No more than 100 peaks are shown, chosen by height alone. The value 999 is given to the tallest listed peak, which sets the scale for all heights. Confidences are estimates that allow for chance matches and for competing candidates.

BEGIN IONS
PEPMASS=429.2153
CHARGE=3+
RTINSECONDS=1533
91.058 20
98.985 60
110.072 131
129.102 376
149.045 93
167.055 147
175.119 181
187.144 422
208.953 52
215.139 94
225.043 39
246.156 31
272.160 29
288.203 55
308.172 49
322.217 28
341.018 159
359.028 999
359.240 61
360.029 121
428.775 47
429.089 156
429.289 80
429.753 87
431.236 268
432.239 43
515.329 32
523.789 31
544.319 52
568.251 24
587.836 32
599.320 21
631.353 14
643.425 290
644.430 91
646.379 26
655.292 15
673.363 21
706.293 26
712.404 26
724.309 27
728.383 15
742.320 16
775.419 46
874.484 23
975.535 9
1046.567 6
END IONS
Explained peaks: 175.12 is y1 +R | 246.16 is y2 +A | 431.24 is y4 +GQ | 544.32 is y5 +L | 631.35 is y6 +S | 308.17 is b3 +VAH | 568.25 is b5 +ME | 655.29 is b6 +S | 742.32 is b7 +S | 724.31 is b7-H2O | 110.07 is immonium H | 432.24 is y4 isotope
Plausible peptides:
* VAHMESSLGQAR, probability 0.99
PTMs: none | Chemical formula: C52H88N18O18S | Mass error: -0.3 ppm | Share of listed intensity explained: 18% | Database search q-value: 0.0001 | Observed mass: 1284.624 Da | Order not fixed by the main ion series: V1-H3, M4-E5, G9-Q10
Probably co-isolated: IKATVEELKEK/3 at m/z 429.92, with 646.38 is y5 | 775.42 is y6 | 874.48 is y7 | 975.54 is y8

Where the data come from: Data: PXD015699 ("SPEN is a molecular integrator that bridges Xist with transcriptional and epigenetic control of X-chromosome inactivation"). Source species: Mus musculus. Recorded for this sample: material: nuclear extract; extract: GFP-trap immunoprecipitate. The enzyme used for digestion was trypsin. Fragmentation was carried out by HCD, with Q Exactive HF-X as the instrument.